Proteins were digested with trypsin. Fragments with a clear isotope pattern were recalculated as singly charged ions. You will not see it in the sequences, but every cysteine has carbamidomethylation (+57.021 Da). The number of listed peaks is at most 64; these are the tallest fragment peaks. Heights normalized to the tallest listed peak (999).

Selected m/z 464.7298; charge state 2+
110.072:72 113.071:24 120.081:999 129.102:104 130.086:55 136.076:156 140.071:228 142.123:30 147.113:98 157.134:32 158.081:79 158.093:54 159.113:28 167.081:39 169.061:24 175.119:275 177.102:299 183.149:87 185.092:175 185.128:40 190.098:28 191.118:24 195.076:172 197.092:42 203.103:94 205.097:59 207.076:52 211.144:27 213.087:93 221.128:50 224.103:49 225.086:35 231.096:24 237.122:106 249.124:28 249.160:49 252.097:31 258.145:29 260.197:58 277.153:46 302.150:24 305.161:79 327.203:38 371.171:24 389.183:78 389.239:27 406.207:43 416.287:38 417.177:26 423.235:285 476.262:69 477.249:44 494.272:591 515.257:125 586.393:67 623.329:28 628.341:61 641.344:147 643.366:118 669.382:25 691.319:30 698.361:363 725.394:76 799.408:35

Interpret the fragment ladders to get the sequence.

The uncharged mass of the precursor at m/z 464.7298 (2+) is 927.445 Da.

y ions: C-terminus first, starting mass water plus a proton (19.018):
y1 175.119: +156.101 = R
y3 423.235: +248.116 = a gap that fits F + T (order open)
y4 494.272: +71.037 = A
y5 641.344: +147.072 = F
y6 698.361: +57.017 = G
y7 799.408: +101.047 = T
MH+ - last y ion: 129.04 = E

So far the sequence reads ETGFA(248.116 Da)R, with masses in place of the unread parts.

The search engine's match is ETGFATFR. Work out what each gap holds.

248.116 = TF (calculated 248.116)
The whole peptide comes to 927.445 Da, against 927.445 measured.

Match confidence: firm
Peak labels: imm. F 120.08, y1-17 158.09, y1 175.12, internal GF-28 177.10, a2 203.10, internal GF 205.10, b2-18 213.09, internal TF-28 221.13, b2 231.10, internal TF 249.12, y2-17 305.16, y3-17 406.21, b4-18 417.18, y3 423.24, y4-18 476.26, y4-17 477.25, y4 494.27, y5-18 623.33, y5 641.34, y6 698.36, y7 799.41